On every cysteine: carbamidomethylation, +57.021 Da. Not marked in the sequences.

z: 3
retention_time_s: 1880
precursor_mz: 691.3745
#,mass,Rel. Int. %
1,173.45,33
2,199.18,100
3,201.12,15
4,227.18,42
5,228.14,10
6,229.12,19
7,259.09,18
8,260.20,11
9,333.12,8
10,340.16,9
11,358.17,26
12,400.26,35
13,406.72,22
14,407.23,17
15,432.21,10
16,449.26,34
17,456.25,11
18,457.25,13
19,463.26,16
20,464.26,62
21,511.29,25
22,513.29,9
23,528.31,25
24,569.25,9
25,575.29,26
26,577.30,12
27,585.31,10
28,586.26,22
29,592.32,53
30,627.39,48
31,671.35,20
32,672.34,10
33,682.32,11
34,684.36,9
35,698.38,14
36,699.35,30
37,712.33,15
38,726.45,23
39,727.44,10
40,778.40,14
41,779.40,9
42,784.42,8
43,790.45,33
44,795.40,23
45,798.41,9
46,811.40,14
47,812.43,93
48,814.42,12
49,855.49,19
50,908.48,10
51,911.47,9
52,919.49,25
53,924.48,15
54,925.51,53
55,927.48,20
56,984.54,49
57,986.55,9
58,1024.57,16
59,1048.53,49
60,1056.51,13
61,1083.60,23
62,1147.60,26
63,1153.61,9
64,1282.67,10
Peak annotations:
a_2	199.18
internal VE-CO	201.12
b_2	227.18
internal IN	228.14
internal VE	229.12
internal EE	259.09
y_2	260.20
internal QGM[+15.9949]	333.12
y_4-CH4SO	400.26
b_7^2	406.72
y_3	407.23
b_4	456.25
b_8^2	463.26
y_4	464.26
y_5-CH4SO	528.31
y_5-NH3	575.29
y_5	592.32
y_6-CH4SO	627.39
b_6	698.38
y_7-CH4SO	726.45
y_7	790.45
b_7-NH3	795.40
b_7	812.43
y_8-CH4SO	855.49
b_8-NH3	908.48
y_8	919.49
b_8	925.51
y_9-CH4SO	984.54
b_9	1024.57
y_9	1048.53
y_10-CH4SO	1083.60
y_10	1147.60
b_10	1153.61
b_11	1282.67
Potential peptides:
1) LINDKNNIVEEVVQGM[+15.9949]IK 99%
PTMs: oxidation on M16; Chemical formula: C89H154N24O30S; From protein: phosphoenolpyruvate--glycerone phosphotransferase (dhaK, D5RCT7); Protein's organism: Fusobacterium nucleatum; Order taken from the database: N3-D4, K5-N6, I17-K18

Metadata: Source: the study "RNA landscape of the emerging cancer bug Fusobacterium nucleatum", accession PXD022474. Material from Fusobacterium nucleatum subsp. nucleatum ATCC 23726 was analysed. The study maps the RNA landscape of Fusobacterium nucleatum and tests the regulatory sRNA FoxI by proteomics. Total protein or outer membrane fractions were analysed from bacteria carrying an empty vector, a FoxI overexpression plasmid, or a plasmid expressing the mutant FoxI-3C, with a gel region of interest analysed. Conditions of this sample: strain: ATCC 23726. The proteins were cleaved with trypsin. Spectra from Orbitrap Fusion, fragmentation method HCD.